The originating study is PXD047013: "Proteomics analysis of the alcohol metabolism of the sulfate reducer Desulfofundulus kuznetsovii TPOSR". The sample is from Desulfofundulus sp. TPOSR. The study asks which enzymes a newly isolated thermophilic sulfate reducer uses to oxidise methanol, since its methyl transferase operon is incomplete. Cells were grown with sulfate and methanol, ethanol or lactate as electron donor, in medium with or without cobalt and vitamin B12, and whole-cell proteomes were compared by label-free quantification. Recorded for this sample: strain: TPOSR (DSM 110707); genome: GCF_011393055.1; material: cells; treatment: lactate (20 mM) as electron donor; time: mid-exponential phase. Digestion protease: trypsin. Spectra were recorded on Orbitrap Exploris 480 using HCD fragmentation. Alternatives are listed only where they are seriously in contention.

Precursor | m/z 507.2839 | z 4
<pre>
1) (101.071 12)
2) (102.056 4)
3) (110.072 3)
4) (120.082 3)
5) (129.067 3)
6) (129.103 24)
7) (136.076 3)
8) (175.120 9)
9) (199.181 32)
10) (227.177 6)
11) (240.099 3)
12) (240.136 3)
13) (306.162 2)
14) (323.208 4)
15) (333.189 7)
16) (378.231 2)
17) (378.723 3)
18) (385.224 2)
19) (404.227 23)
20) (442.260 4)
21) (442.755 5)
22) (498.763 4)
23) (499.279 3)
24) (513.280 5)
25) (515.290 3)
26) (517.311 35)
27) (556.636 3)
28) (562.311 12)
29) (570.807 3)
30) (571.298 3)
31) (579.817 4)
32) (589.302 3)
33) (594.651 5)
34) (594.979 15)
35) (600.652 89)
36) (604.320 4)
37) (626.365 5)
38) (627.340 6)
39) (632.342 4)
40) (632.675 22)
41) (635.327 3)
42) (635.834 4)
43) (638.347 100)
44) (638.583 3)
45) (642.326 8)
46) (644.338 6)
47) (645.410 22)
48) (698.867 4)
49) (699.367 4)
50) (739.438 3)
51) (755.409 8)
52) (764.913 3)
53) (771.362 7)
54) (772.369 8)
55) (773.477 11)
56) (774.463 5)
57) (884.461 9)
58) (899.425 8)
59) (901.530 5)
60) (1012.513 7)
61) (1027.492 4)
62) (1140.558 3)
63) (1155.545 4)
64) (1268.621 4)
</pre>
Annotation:
* 175.120 = y1
* 333.189 = y3
* 404.227 = y4
* 517.311 = y5
* 645.410 = y6
* 323.208 = y6^2
* 773.477 = y7
* 901.530 = y8
* 515.290 = y9^2
* 579.817 = y10^2
* 644.338 = y11^2
* 764.913 = y13^2
* 562.311 = y14^3
* 600.652 = y15^3
* 638.347 = y16^3
* 227.177 = b2
* 499.279 = b8^2
* 627.340 = b10^2
* 755.409 = b12^2
* 378.231 = y7-H2O^2
* 378.723 = y7-NH3^2
* 442.260 = y8-H2O^2
* 442.755 = y8-NH3^2
* 570.807 = y10-H2O^2
* 571.298 = y10-NH3^2
* 635.327 = y11-H2O^2
* 635.834 = y11-NH3^2
* 699.367 = y12-H2O^2
* 199.181 = a2
* 385.224 = internal LDR
* 513.280 = internal DRLQ
* 101.071 = imm(Q)
* 102.056 = imm(E)
Top hit: LLDRLQEEQQQKIASAR
Assignment confidence: very strong, 99%
Modified residues: none
Theoretical neutral mass: 2025.0967 Da
Bonds covered: 14 of 16
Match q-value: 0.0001